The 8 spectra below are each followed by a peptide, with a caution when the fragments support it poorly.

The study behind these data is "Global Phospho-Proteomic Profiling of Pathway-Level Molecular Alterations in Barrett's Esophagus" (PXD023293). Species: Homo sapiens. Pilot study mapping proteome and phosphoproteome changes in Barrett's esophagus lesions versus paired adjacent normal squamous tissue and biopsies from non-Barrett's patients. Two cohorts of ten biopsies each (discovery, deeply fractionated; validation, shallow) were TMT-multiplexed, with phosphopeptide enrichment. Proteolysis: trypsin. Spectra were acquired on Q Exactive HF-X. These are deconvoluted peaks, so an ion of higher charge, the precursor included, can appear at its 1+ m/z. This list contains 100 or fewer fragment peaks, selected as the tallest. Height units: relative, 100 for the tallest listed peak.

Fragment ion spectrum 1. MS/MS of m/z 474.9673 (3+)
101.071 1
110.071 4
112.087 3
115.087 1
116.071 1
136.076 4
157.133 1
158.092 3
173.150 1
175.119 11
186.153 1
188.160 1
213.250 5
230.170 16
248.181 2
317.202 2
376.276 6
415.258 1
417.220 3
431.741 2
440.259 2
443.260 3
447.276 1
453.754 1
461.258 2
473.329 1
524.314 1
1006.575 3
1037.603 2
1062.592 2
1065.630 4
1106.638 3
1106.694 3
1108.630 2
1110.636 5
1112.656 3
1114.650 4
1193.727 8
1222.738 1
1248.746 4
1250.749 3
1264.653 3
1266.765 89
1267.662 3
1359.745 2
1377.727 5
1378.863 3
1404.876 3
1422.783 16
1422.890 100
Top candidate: (+229.16)-SGTNTK(+229.16)K(+229.16)
Chance of being right: 75%
Close rivals: something else (confidence 25%)
Neutral mass: 1421.880 Da
Peaks accounted for: 376.276 [y1 +K(+229.16)]; 1106.694 [y6]; 317.202 [b1 +(+229.16)-S]; 524.314 [b6++]; 447.276 [a3]; 1422.890 [precursor]; 230.170 [intact tag]

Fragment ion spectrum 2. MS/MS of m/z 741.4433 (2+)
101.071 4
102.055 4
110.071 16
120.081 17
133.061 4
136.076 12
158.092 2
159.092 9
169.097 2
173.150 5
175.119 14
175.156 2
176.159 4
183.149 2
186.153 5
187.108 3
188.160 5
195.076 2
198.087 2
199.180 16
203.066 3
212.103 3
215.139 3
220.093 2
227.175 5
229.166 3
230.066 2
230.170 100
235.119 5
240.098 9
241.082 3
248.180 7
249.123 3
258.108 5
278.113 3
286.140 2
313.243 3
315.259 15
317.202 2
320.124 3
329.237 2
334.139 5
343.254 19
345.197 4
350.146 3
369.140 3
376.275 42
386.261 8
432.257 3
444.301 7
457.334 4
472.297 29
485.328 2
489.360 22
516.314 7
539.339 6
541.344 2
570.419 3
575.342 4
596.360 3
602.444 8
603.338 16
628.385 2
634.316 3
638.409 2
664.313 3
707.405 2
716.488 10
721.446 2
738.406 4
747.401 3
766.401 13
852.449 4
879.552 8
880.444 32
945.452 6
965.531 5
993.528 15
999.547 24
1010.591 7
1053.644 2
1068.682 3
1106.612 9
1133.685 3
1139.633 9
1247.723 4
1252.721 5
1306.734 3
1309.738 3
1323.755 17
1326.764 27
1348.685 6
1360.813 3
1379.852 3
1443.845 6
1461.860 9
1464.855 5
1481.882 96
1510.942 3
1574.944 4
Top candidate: (+229.16)-LEMYNILK(+229.16)
Chance of being right: 99%
PTMs: a TMT 6/10/11-plex tag on the N-terminus and a TMT 6/10/11-plex tag on K8
Theoretical neutral mass: 1480.8729 Da
Intensity explained: 56%
Source protein: Threonine--tRNA ligase 1, cytoplasmic (TARS1, P26639)
Neutral mass: 1480.872 Da
Peaks accounted for: 376.275 [y1 +K(+229.16)]; 489.360 [y2 +L]; 602.444 [y3 +I]; 716.488 [y4 +N]; 879.552 [y5 +Y]; 1010.591 [y6 +M]; 1139.633 [y7 +E]; 343.254 [b1 +(+229.16)-L]; 472.297 [b2 +E]; 603.338 [b3 +M]; 766.401 [b4 +Y]; 880.444 [b5 +N]; 993.528 [b6 +I]; 1106.612 [b7 +L]; 315.259 [a1]; 444.301 [a2]; 575.342 [a3]; 738.406 [a4]; 852.449 [a5]; 965.531 [a6]; 1481.882 [precursor]; 102.055 [imm E]; 136.076 [imm Y]; 230.170 [intact tag]

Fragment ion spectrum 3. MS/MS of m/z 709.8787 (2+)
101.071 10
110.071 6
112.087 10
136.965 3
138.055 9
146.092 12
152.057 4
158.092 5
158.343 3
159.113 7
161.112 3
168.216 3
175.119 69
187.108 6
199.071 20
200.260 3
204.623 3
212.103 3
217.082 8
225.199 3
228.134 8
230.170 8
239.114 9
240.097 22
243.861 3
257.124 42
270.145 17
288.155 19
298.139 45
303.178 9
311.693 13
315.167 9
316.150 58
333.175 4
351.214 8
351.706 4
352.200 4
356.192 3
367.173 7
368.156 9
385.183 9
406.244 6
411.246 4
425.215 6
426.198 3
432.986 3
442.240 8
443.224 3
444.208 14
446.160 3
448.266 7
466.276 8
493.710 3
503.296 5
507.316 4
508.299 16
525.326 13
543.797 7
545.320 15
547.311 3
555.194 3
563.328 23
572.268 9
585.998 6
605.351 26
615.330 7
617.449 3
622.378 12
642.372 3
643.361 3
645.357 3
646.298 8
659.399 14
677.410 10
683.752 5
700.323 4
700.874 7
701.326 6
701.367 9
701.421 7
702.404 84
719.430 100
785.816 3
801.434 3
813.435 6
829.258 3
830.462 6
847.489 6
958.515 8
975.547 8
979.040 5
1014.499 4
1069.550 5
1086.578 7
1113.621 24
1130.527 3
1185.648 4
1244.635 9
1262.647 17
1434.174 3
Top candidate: (+42.01)-SSVQQQPPPPRR
Chance of being right: 99%
PTMs: acetylation on the N-terminus
Theoretical neutral mass: 1417.7426 Da
Intensity explained: 66%
Source protein: Actin nucleation-promoting factor WASL (WASL, O00401)
Neutral mass: 1417.743 Da
Peaks accounted for: 175.119 [y1 +R]; 525.326 [y4 +PPR]; 622.378 [y5 +P]; 719.430 [y6 +P]; 847.489 [y7 +Q]; 975.547 [y8 +Q]; 645.357 [y11++ +SVQ]; 217.082 [b2 +(+42.01)-SS]; 316.150 [b3 +V]; 444.208 [b4 +Q]; 572.268 [b5 +Q]; 700.323 [b6 +Q]; 1244.635 [b11]; 158.092 [y1-NH3]; 411.246 [y3-NH3]; 507.316 [y4-H2O]; 508.299 [y4-NH3]; 605.351 [y5-NH3]; 702.404 [y6-NH3]; 351.706 [y6-NH3++]; 830.462 [y7-NH3]; 958.515 [y8-NH3]; 1086.578 [y9-NH3]; 543.797 [y9-NH3++]; 1185.648 [y10-NH3]; 199.071 [b2-H2O]; 298.139 [b3-H2O]; 426.198 [b4-H2O]; 288.155 [a3]; 700.874 [precursor-H2O++]; 701.367 [precursor-NH3++]; 159.113 [int. SV-CO]; 187.108 [int. SV]; 228.134 [int. VQ]; 257.124 [int. QQ]; 315.167 [int. SVQ]; 351.214 [int. PPR]; 356.192 [int. VQQ]; 385.183 [int. QQQ]; 443.224 [int. SVQQ]; 448.266 [int. PPPR]; 545.320 [int. PPPPR]; 101.071 [imm Q]; 112.087 [imm R-NH3]

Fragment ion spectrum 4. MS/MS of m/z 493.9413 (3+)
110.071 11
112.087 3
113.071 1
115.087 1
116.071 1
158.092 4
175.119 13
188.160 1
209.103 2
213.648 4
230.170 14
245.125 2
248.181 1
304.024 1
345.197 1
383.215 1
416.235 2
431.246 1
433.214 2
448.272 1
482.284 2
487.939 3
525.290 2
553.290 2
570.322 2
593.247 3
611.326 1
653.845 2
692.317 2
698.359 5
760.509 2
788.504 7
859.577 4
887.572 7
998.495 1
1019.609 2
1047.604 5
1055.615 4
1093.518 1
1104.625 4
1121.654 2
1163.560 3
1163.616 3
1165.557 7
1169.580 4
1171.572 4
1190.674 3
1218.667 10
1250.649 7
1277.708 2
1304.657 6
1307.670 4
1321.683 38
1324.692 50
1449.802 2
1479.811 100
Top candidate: (+229.16)-SNK(+229.16)VC(+57.02)GNSR
Chance of being right: 99%
PTMs: a TMT 6/10/11-plex tag on the N-terminus, a TMT 6/10/11-plex tag on K3 and carbamidomethylation on C5
Theoretical neutral mass: 1478.8029 Da
Intensity explained: 52%
Source protein: Disintegrin and metalloproteinase domain-containing protein 17 (ADAM17, P78536)
Neutral mass: 1478.802 Da
Peaks accounted for: 175.119 [y1 +R]; 433.214 [y4 +GNS]; 593.247 [y5 +C(+57.02)]; 692.317 [y6 +V]; 525.290 [y7++ +K(+229.16)]; 1163.616 [y8 +N]; 431.246 [b2 +(+229.16)-SN]; 788.504 [b3 +K(+229.16)]; 887.572 [b4 +V]; 1047.604 [b5 +C(+57.02)]; 1104.625 [b6 +G]; 1218.667 [b7 +N]; 158.092 [y1-NH3]; 245.125 [y2-NH3]; 760.509 [a3]; 859.577 [a4]; 1019.609 [a5]; 1190.674 [a7]; 487.939 [precursor-H2O+++]; 1479.811 [precursor]; 112.087 [imm R-NH3]; 230.170 [intact tag]

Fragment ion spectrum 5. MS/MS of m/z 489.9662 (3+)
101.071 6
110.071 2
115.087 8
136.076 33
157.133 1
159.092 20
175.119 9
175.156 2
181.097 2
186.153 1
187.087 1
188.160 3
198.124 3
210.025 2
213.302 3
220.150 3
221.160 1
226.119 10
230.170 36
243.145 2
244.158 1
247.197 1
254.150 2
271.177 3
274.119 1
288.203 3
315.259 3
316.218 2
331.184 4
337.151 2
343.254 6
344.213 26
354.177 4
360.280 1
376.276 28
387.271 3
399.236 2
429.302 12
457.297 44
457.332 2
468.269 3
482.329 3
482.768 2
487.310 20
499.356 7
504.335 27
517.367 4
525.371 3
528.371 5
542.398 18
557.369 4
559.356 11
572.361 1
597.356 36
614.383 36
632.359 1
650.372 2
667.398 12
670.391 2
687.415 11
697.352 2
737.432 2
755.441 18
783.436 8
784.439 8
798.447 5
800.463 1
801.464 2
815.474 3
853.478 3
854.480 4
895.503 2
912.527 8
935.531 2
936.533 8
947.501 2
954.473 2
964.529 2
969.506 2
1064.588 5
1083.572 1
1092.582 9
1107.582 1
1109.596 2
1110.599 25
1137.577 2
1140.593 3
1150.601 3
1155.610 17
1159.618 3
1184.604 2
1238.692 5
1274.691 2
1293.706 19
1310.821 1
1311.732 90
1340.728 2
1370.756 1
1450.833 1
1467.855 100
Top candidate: (+229.16)-NLVPQQATVIR
Chance of being right: 99%
PTMs: a TMT 6/10/11-plex tag on the N-terminus
Theoretical neutral mass: 1466.8772 Da
Intensity explained: 22%
Source protein: Potassium-transporting ATPase alpha chain 1 (ATP4A, P20648)
Neutral mass: 1466.877 Da
Peaks accounted for: 175.119 [y1 +R]; 288.203 [y2 +I]; 387.271 [y3 +V]; 559.356 [y5 +AT]; 687.415 [y6 +Q]; 815.474 [y7 +Q]; 912.527 [y8 +P]; 344.213 [b1 +(+229.16)-N]; 457.297 [b2 +L]; 271.177 [y2-NH3]; 670.391 [y6-NH3]; 798.447 [y7-NH3]; 399.236 [y7-H2O++]; 895.503 [y8-NH3]; 1064.588 [b8-NH3]; 316.218 [a1]; 429.302 [a2]; 528.371 [a3]; 101.071 [imm Q]; 230.170 [intact tag]

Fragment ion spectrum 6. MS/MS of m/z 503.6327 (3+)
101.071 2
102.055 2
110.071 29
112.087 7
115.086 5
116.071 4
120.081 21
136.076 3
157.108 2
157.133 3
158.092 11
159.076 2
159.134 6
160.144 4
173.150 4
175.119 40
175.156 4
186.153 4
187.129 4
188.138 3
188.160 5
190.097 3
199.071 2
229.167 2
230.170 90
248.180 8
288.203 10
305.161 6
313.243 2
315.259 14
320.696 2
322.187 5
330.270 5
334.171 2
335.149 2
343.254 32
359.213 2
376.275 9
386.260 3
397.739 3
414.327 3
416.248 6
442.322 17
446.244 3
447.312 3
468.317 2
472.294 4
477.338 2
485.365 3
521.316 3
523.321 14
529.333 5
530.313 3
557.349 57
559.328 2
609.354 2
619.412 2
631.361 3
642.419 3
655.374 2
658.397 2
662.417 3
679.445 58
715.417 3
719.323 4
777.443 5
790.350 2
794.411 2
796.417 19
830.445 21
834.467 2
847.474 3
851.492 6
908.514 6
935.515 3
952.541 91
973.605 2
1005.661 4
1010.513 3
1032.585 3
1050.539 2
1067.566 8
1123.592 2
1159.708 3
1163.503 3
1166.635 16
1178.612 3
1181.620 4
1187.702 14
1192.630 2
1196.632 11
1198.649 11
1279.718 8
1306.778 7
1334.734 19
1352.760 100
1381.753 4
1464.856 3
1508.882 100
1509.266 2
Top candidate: (+229.16)-LVDTGDK(+229.16)FR
Chance of being right: 99%
PTMs: a TMT 6/10/11-plex tag on the N-terminus and a TMT 6/10/11-plex tag on K7
Theoretical neutral mass: 1507.8764 Da
Intensity explained: 61%
Source protein: Spectrin beta chain, non-erythrocytic 1 (SPTBN1, Q01082)
Neutral mass: 1507.876 Da
Peaks accounted for: 175.119 [y1 +R]; 322.187 [y2 +F]; 679.445 [y3 +K(+229.16)]; 397.739 [y4++ +D]; 851.492 [y5 +G]; 952.541 [y6 +T]; 1067.566 [y7 +D]; 1166.635 [y8 +V]; 343.254 [b1 +(+229.16)-L]; 442.322 [b2 +V]; 557.349 [b3 +D]; 658.397 [b4 +T]; 715.417 [b5 +G]; 830.445 [b6 +D]; 1187.702 [b7 +K(+229.16)]; 157.108 [y1-H2O]; 158.092 [y1-NH3]; 305.161 [y2-NH3]; 662.417 [y3-NH3]; 777.443 [y4-NH3]; 834.467 [y5-NH3]; 935.515 [y6-NH3]; 1050.539 [y7-NH3]; 315.259 [a1]; 414.327 [a2]; 1159.708 [a7]; 1508.882 [precursor]; 159.076 [int. TG]; 530.313 [int. GDK(+229.16)]; 631.361 [int. TGDK(+229.16)]; 112.087 [imm R-NH3]; 120.081 [imm F]; 230.170 [intact tag]

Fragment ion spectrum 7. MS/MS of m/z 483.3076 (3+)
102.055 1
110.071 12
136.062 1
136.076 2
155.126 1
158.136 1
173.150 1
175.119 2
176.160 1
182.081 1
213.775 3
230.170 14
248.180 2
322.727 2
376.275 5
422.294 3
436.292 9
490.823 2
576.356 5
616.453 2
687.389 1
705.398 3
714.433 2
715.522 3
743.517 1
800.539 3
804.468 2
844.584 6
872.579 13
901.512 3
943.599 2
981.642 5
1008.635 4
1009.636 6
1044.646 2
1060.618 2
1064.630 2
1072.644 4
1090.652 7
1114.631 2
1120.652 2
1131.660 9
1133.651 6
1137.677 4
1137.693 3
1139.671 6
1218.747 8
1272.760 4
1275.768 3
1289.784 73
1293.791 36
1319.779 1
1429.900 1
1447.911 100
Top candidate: (+229.16)-GK(+229.16)VEAEK(+229.16)
Chance of being right: 90%
PTMs: a TMT 6/10/11-plex tag on the N-terminus, a TMT 6/10/11-plex tag on K2 and a TMT 6/10/11-plex tag on K7
Theoretical neutral mass: 1446.9015 Da
Intensity explained: 37%
Source protein: Serine protease inhibitor Kazal-type 5 (SPINK5, Q9NQ38)
Neutral mass: 1446.901 Da
Peaks accounted for: 376.275 [y1 +K(+229.16)]; 576.356 [y3 +AE]; 705.398 [y4 +E]; 804.468 [y5 +V]; 322.727 [b2++ +(+229.16)-GK(+229.16)]; 743.517 [b3 +V]; 943.599 [b5 +EA]; 1072.644 [b6 +E]; 687.389 [y4-H2O]; 616.453 [a2]; 715.522 [a3]; 1044.646 [a6]; 1447.911 [precursor]; 102.055 [imm E]; 230.170 [intact tag]

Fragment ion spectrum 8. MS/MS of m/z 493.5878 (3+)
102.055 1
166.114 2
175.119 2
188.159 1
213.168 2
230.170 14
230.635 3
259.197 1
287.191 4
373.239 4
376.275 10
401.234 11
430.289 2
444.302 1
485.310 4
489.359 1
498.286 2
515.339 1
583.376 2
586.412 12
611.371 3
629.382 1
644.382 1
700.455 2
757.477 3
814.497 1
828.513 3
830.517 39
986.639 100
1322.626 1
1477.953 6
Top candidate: (+229.16)-LTAEEMDERR
Chance of being right: 90%
PTMs: a TMT 6/10/11-plex tag on the N-terminus
Theoretical neutral mass: 1477.7398 Da
Intensity explained: 11%
Source protein: Ras GTPase-activating-like protein IQGAP1 (IQGAP1, P46940)
Neutral mass: 1477.742 Da
Peaks accounted for: 175.119 [y1 +R]; 166.114 [y2++ +R]; 230.635 [y3++ +E]; 444.302 [b2 +(+229.16)-LT]; 515.339 [b3 +A]; 644.382 [b4 +E]; 102.055 [imm E]; 230.170 [intact tag]